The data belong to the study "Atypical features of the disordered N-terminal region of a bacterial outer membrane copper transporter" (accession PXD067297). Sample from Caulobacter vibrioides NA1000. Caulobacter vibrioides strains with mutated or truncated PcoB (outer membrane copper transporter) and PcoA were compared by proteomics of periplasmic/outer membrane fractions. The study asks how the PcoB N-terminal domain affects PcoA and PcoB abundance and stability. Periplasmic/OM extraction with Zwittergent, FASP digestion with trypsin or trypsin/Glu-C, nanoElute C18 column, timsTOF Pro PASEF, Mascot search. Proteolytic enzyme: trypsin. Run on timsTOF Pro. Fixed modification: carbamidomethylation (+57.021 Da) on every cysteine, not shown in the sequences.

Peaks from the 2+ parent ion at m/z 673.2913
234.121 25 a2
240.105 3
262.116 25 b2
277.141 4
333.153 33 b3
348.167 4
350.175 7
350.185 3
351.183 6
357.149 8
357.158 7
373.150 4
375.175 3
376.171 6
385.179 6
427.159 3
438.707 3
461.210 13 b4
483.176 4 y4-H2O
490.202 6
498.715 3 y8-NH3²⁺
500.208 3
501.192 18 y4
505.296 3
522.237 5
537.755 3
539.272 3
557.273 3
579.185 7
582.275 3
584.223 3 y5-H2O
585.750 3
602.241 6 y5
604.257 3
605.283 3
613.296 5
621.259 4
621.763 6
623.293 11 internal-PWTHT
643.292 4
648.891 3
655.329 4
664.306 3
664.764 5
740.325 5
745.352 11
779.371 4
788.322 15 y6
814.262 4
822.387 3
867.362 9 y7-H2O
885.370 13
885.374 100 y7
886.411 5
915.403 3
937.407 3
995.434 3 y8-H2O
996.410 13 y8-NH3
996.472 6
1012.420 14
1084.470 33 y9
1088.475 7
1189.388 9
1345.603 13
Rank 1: NFAQPWTHTDE (99%)
Mods: none
Chemical formula: C60H80N16O20
Matched intensity: 55%
Cleavages seen: 6 of 10
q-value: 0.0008
Order taken from the database: N1-F2, H8-E11